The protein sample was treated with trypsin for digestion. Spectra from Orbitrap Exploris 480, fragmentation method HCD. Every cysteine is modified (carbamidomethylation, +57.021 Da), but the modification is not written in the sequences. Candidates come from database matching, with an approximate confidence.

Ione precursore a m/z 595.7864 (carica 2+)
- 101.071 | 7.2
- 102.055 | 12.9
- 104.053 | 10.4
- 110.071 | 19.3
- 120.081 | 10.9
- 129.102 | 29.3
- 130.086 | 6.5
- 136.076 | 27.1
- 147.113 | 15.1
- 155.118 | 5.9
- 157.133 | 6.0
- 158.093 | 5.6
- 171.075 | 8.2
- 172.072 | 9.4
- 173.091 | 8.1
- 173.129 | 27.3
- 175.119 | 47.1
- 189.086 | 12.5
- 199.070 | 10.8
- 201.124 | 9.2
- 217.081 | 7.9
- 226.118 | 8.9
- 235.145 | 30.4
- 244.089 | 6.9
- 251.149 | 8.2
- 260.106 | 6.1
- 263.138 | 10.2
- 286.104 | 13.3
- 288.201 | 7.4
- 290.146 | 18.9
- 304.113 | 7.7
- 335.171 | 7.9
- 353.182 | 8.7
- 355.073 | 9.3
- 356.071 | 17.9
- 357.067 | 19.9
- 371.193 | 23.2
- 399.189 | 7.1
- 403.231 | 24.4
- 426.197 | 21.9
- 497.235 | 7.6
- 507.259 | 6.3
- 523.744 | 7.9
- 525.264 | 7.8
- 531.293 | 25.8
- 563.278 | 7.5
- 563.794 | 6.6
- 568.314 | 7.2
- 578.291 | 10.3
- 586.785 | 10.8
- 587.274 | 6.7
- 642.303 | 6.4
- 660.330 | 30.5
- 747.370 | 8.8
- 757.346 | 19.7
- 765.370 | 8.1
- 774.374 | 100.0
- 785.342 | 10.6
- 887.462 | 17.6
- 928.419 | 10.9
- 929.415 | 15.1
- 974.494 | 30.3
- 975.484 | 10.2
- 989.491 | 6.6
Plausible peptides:
1. ESSINEQIDR (confidence 99%)
Elemental formula: C47H79N15O21 | Precursor mass error: +0.6 ppm | Intensity explained: 52% | Cleavages seen: 8 of 9 | Neutral mass: 1189.558 Da | Order taken from the database: E1-S2
Assigned peaks: {"101.071": "Imm-Q", "102.055": "a1", "158.093": "y1-NH3", "173.129": "int(SI-CO)", "175.119": "y1", "189.086": "a2", "199.070": "b2-H2O", "201.124": "int(SI)", "217.081": "b2", "286.104": "b3-H2O", "290.146": "y2", "304.113": "b3", "353.182": "int(EQI-H2O)", "371.193": "int(EQI)", "399.189": "b4-H2O", "403.231": "y3", "531.293": "y4", "586.785": "precursor-H2O++", "587.274": "precursor-NH3++", "660.330": "y5", "757.346": "y6-NH3", "774.374": "y6", "887.462": "y7", "974.494": "y8"}